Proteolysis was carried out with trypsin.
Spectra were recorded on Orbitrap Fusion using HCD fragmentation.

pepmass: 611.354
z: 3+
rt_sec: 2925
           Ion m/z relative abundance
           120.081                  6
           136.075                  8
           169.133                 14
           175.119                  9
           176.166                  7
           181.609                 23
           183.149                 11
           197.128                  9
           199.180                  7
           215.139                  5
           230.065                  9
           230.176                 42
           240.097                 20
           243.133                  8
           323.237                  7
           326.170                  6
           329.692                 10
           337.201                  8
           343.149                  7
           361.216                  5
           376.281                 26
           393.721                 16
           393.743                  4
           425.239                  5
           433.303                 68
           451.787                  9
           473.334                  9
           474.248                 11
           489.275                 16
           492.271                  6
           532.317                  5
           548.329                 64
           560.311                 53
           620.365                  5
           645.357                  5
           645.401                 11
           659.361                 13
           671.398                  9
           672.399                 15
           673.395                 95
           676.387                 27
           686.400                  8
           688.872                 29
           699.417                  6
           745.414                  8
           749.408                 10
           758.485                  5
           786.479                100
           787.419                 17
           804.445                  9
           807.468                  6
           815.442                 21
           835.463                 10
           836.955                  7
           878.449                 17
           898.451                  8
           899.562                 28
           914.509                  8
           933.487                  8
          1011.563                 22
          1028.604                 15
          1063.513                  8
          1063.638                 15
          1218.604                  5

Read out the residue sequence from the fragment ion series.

Neutral precursor mass: 1831.040 Da, from m/z 611.354 at charge 3+.

Start at 19.018 (water plus a proton) and follow the y series from the C-terminus:
y1 376.281: +357.263 = K(+229.16)
y2 433.303: +57.022 = G
y3 548.329: +115.026 = D
y4 676.387: +128.058 = Q
y5 804.445: +128.058 = Q
y6 933.487: +129.042 = E
Subtract the last y ion from the whole peptide (MH+): 898.56 = an open gap

b ions: N-terminus first, starting mass one proton (1.007):
b1 361.216: +360.209 = M with the terminal +229.16
b2 489.275: +128.059 = Q
b3 560.311: +71.036 = A
b4 673.395: +113.084 = L/I
b5 786.479: +113.084 = L/I
b6 899.562: +113.083 = L/I
b7 1028.604: +129.042 = E

Record: peptide (+229.16)-MQALLLEQQDGK(+229.16), matched; mass 1831.028 Da, calculated. The steps do not tell L from I, so the letters chosen there are not shown by the ladders.

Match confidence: secure, 99%
Fragment annotation: {"b5": 786.479, "b4": 673.395, "y2": 433.303, "y3": 548.329, "b3": 560.311, "b6": 899.562, "y4": 676.387, "y1": 376.281, "b7-NH3": 1011.563, "y5-NH3": 787.419, "b2": 489.275, "y5-H2O(2+)": 393.721, "b7": 1028.604, "y10(2+)": 672.399, "y4-NH3": 659.361, "a4": 645.401, "y4-H2O(2+)": 329.692, "y5": 804.445, "internal LE": 243.133, "y6": 933.487, "a3": 532.317, "b1": 361.216, "internal LE-CO": 215.139, "a5": 758.485}